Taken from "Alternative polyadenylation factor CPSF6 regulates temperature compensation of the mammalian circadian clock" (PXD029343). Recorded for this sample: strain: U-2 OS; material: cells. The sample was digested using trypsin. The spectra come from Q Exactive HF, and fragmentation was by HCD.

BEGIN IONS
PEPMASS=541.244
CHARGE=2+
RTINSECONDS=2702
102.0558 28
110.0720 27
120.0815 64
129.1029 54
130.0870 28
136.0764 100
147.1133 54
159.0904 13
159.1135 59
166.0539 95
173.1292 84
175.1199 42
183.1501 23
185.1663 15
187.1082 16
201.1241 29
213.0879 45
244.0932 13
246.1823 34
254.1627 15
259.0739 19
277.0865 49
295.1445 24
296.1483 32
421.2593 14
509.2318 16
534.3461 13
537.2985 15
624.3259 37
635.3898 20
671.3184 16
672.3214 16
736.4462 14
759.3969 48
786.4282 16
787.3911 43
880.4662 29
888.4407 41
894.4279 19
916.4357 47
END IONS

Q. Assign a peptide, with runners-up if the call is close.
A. RPPWSYEM[+15.9949] (99%)

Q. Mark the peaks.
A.
ion	m/z
y1	166.0539
b2	254.1627
b4	537.2985
b5	624.3259
b6	787.3911
b7	916.4357
y2-H2O	277.0865
a6	759.3969
a7	888.4407
imm(E)	102.0558
imm(Y)	136.0764
imm(W)	159.0904

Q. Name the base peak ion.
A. m/z 136.0764 is due to imm(Y), that is, the immonium ion of tyrosine.

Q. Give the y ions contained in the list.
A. y1.